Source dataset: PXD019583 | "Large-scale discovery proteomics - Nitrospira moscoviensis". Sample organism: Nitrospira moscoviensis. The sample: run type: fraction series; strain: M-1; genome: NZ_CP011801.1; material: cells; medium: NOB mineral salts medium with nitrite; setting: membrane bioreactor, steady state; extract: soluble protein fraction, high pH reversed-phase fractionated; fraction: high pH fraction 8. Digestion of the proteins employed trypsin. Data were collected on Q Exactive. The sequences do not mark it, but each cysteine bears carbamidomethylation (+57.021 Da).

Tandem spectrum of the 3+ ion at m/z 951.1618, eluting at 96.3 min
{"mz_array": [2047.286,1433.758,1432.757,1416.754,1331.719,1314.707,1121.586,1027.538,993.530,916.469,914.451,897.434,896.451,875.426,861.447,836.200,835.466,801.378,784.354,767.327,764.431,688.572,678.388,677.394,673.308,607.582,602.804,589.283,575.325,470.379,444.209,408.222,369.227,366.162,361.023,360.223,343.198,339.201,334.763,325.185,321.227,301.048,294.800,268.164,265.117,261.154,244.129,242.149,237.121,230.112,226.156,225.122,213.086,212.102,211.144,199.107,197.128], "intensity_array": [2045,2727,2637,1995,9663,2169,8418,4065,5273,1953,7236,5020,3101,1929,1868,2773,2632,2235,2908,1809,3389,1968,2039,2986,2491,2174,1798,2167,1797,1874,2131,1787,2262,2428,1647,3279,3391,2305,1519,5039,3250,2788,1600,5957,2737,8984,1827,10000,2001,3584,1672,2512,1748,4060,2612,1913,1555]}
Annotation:
261.154  y(2)
360.223  y(3)
677.394  y(6)
339.201  y(6) 2+
764.431  y(7)
835.466  y(8)
993.530  y(10)
1121.586  y(12)
1331.719  y(14)
1432.757  y(15)
242.149  b(2)
343.198  b(3)
801.378  b(7)
914.451  b(8)
1027.538  b(9)
244.129  y(2)-NH3
1314.707  y(14)-NH3
225.122  b(2)-NH3
325.185  b(3)-H2O
896.451  b(8)-H2O
897.434  b(8)-NH3
199.107  int TP
211.144  int PI
212.102  int QT-H2O
230.112  int QT
237.121  int TY-CO
265.117  int TY
268.164  int PIG
366.162  int TYT
444.209  int TDNI
1433.758  y(15) isotope
Putative IDs:
1. IQTQTDNIIQTYTPIGASAASGFLVNK, 0.99
PTMs: none
Formula: C126H203N33O42
Calculated mass: 2850.4763 Da
Precursor mass error: -4.5 ppm
Explained intensity: 70%
Backbone bonds with an ion: 14 of 26
Organism: Nitrospira moscoviensis
Residues whose order the peaks leave open: I1-Q2, Q4-N7, Q10-Y12, P14-I15, G16-A17, S18-A19, G22-L24, N26-K27